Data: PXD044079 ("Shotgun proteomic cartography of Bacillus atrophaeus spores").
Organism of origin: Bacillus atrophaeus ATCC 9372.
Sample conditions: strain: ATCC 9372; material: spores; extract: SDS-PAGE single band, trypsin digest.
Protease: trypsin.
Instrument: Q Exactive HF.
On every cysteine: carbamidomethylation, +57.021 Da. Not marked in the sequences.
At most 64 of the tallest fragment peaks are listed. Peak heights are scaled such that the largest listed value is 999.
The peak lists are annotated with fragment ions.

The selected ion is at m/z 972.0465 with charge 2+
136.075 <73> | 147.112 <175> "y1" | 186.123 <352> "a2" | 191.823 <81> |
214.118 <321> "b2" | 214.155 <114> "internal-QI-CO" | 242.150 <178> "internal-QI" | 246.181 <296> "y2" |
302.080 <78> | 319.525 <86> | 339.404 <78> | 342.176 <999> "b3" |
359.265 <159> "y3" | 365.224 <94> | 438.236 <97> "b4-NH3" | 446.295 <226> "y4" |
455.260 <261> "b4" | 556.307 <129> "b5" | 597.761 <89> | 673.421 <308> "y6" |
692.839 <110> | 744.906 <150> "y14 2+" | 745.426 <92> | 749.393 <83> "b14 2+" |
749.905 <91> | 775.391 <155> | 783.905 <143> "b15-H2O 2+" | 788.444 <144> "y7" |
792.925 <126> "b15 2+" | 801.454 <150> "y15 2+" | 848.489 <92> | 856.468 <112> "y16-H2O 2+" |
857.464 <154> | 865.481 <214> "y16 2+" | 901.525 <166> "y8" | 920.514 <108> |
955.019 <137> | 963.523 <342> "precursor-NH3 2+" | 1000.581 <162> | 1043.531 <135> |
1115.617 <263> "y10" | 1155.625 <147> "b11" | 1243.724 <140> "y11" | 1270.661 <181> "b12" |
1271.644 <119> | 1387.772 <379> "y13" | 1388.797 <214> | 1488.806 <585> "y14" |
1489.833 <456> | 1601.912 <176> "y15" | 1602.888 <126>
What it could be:
- NVQITGSKDVIDNISLVK, 99%
Mods: none
Bonds covered: 13 of 17
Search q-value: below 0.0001
Protein's organism: Bacillus atrophaeus
Measured neutral mass: 1942.078 Da